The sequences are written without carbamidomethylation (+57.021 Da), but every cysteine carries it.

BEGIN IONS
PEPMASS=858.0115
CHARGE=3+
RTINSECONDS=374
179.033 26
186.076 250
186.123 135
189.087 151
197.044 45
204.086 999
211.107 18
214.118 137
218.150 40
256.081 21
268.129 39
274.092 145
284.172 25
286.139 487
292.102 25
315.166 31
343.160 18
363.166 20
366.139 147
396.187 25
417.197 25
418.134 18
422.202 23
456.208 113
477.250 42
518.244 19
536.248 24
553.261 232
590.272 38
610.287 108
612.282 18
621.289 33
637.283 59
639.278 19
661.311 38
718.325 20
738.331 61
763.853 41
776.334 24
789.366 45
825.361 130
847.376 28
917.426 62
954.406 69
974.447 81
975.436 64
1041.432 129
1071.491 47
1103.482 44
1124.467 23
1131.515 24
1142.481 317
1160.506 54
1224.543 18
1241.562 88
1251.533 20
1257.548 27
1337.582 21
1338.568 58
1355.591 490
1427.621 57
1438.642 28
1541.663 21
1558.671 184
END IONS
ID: NVTSESTCCVAK, glycosylated (about 1216 Da of glycan, composition uncertain)
Match confidence: fairly high, 90%
Alternatives: -
Precursor neutral mass: 2571.013 Da
Interpreted peaks: ox HexNAc = 204.086 | Y0 = 1355.591 | y10 = 1142.481 | ox HexNAc-H2O = 186.076 | Y1 = 1558.671 | internal TS = 189.087 | ox HexHexNAc = 366.139 | b2 = 214.118 | a2 = 186.123 | y7 = 825.361 | y9 = 1041.432 | y11 = 1241.562 | y8 = 954.406 | y6 = 738.331 | y5 = 637.283 | y4 = 477.250 | y2 = 218.150 | y11²⁺ = 621.289 | b3 = 315.166 | internal VTSE = 417.197 | y10-H2O = 1124.467 | y11-NH3 = 1224.543 | y11-H2O²⁺ = 612.282

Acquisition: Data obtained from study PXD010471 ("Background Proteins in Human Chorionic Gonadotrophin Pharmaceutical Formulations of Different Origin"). Sample species: Homo sapiens. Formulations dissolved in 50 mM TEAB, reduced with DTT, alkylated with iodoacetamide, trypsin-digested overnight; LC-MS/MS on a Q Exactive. The peptides result from digestion with trypsin. Precursors were fragmented using HCD; instrument: Q Exactive.